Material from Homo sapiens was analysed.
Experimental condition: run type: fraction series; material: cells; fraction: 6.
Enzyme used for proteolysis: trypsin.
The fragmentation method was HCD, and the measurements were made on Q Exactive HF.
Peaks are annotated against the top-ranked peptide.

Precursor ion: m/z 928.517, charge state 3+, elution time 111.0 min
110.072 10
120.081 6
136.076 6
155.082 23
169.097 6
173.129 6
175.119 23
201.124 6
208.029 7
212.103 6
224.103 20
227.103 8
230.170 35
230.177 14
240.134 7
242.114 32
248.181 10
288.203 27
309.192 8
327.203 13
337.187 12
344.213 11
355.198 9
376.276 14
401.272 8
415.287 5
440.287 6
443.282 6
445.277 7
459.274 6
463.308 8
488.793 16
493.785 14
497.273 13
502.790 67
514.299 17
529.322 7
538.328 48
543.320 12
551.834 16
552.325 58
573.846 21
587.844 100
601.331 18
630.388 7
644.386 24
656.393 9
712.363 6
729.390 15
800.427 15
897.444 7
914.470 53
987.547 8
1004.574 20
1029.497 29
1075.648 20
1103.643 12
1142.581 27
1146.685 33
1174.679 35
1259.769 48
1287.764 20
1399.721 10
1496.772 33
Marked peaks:
175.12  y1
288.20  y2
514.30  y4
601.33  y5
729.39  y6
800.43  y7
914.47  y8
1029.50  y9
1142.58  y10
1399.72  y13
1496.77  y14
459.27  b6²⁺
1004.57  b7
502.79  b7²⁺
1103.64  b8
552.33  b8²⁺
1174.68  b9
587.84  b9²⁺
1287.76  b10
644.39  b10²⁺
497.27  y4-NH3
712.36  y6-NH3
897.44  y8-NH3
987.55  b7-NH3
493.79  b7-H2O²⁺
543.32  b8-H2O²⁺
1075.65  a8
1146.69  a9
1259.77  a10
155.08  PG internal
173.13  LS-CO internal
201.12  LS internal
224.10  PGS-H2O internal
227.10  PE internal
242.11  PGS internal
355.20  LPGS internal
136.08  Imm-Y
230.17  whole tag
Likeliest peptide: [TMT6plex]-GRPYTLSVALPGSILDNAQSPELR (99%)
Elemental formula: C120[13C]4H204N33[15N]O38; Monoisotopic mass: 2782.5180 Da; Matched intensity: 76%; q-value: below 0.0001; Neutral mass: 2782.529 Da; Residues the ladder does not order: G1-L6, G12-I14, P21-E22